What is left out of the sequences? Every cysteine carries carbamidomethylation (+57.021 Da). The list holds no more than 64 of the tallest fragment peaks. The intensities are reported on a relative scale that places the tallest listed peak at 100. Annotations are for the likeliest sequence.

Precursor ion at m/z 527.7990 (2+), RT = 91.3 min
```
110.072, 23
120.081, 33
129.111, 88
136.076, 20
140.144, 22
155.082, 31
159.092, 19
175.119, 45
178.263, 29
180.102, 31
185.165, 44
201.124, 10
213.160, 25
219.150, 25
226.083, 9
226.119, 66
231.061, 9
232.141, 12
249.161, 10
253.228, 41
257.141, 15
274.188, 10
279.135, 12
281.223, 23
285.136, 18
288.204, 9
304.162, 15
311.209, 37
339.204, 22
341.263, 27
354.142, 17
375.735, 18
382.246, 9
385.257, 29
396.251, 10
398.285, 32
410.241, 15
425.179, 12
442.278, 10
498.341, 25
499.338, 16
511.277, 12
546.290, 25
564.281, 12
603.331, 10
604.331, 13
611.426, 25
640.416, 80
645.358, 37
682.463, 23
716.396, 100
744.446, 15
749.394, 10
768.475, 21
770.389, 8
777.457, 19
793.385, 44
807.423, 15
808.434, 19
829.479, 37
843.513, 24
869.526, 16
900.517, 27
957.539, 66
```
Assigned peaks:
b2 155.082
y1 175.119
b3 226.119
y2 304.162
a4 311.209
b4 339.204
a5 382.246
b5 410.241
y4 546.290
y5 645.358
y6 716.396
y7 829.479
y8 900.517
y9 957.539
What it could be:
1. PGAIAVLEER (very strong)
Mods: none; Formula: C46H79N13O15; Monoisotopic mass: 1053.5819 Da; Precursor mass error: +1.5 ppm; Backbone bonds with an ion: 8 of 9; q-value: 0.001; From protein: Methylase protein (RHE_CH00836, Q2KBY9); Protein positions: 145-154; Observed mass: 1053.583 Da

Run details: Taxon: Rhizobium etli CFN 42. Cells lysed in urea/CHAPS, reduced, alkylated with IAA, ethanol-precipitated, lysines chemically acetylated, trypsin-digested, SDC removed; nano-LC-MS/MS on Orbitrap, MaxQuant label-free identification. The peptides result from digestion with trypsin. Precursors were fragmented using HCD; instrument: LTQ.